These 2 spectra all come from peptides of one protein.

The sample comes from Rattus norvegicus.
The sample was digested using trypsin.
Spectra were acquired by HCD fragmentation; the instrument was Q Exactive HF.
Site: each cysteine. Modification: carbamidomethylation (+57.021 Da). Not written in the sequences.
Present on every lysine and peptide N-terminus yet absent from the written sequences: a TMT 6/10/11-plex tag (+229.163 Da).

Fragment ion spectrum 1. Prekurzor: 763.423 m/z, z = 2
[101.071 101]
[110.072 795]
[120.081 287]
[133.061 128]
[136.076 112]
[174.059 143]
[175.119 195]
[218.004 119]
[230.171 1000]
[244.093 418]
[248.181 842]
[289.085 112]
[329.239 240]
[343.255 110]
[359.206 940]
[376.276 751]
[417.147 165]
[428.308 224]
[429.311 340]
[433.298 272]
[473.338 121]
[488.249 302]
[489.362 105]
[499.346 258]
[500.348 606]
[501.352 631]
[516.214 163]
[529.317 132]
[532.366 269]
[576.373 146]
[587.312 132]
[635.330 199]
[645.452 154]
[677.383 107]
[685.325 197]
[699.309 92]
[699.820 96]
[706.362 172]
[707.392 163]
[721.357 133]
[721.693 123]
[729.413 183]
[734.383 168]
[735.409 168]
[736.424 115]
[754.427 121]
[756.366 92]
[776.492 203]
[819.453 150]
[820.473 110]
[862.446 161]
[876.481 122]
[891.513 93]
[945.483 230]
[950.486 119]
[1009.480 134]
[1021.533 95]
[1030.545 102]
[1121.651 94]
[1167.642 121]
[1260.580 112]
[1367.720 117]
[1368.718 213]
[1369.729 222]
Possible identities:
  EFEALMAEK (confidence 99%)
Annotation: 120.08 -> immonium F | 230.17 -> intact tag | 359.21 -> b1+ | 376.28 -> y1+ | 635.33 -> b3+ | 706.36 -> b4+ | 707.39 -> y4+ | 754.43 -> p-H2O++ | 819.45 -> b5+ | 820.47 -> y5+ | 891.51 -> y6+ | 950.49 -> b6+ | 1021.53 -> b7+ | 1167.64 -> y8+

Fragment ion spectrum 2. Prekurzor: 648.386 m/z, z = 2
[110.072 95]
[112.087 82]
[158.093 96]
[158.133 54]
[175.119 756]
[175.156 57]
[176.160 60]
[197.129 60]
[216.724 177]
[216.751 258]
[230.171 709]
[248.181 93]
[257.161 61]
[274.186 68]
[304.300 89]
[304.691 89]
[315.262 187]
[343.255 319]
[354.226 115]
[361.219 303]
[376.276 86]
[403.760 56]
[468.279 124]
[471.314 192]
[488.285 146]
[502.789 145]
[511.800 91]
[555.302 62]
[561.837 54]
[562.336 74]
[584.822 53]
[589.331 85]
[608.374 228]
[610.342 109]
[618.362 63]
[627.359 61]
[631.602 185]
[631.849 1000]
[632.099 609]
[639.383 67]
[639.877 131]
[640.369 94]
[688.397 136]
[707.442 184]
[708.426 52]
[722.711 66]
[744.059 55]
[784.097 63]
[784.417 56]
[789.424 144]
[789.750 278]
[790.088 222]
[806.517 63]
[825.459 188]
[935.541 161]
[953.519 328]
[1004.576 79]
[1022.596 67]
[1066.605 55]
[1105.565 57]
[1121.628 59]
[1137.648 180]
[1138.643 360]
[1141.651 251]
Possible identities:
  IQHVVESVR (confidence 99%)
Annotation: 110.07 -> immonium H | 112.09 -> immonium R-NH3 | 158.09 -> y1-NH3+ | 175.12 -> y1+ | 230.17 -> intact tag | 257.16 -> y2-NH3+ | 274.19 -> y2+ | 315.26 -> a1+ | 343.26 -> b1+ | 354.23 -> b4++ | 361.22 -> y3+ | 403.76 -> b5++ | 468.28 -> b6++ | 471.31 -> b2+ | 502.79 -> b7-H2O++ | 511.80 -> b7++ | 589.33 -> y5+ | 608.37 -> b3+ | 639.38 -> p-H2O++ | 639.88 -> p-NH3++ | 688.40 -> y6+ | 707.44 -> b4+ | 806.52 -> b5+ | 825.46 -> y7+ | 935.54 -> b6+ | 953.52 -> y8+ | 1004.58 -> b7-H2O+ | 1022.60 -> b7+

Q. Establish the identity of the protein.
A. Golgin B1 (Golgb1, G3V6A8).